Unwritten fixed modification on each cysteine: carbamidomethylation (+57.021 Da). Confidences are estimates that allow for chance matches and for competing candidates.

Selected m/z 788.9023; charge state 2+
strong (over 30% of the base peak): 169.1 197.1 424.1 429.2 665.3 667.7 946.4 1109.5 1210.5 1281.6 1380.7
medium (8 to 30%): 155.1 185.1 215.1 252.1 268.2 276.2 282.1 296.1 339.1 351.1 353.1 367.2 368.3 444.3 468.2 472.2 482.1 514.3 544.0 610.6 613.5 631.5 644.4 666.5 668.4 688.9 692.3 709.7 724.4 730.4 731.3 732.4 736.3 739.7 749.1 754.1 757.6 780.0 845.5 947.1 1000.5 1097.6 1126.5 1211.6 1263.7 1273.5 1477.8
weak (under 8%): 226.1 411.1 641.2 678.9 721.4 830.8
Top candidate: VPVATYTNSSQPFR(+10) 99%
Mass error: -1.3 ppm
Share of listed intensity explained: 56%
Bond coverage: 11 of 13
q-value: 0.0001
Species: Homo sapiens
Residues the ladder does not order: S10-Q11, P12-F13
Interpreted peaks: y1 (185.1) | y3 (429.2) | y5 (644.4) | y6 (731.3) | y7 (845.5) | y8 (946.4) | y9 (1109.5) | y10 (1210.5) | y11 (1281.6) | y11++ (641.2) | y12 (1380.7) | y13 (1477.8) | y13++ (739.7) | b2 (197.1) | b3 (296.1) | b4 (367.2) | b5 (468.2) | b7 (732.4) | y3-H2O (411.1) | y13-H2O++ (730.4) | a2 (169.1) | a3 (268.2) | prec-H2O++ (780.0) | y10 13C (1211.6)

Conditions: The sample analysed here came from Homo sapiens. Sample conditions: strain: HEK293 Flp-In T-REx; material: whole cell lysate; medium: SILAC DMEM high glucose with 10% dialyzed FBS; time: 72 h after siRNA transfection; silac mix: TRABD siRNA versus non-targeting siRNA. Proteolytic enzyme: trypsin. Mass spectrometer Orbitrap Ascend, fragmentation HCD. Expect fragment mass errors of up to 0.5 m/z.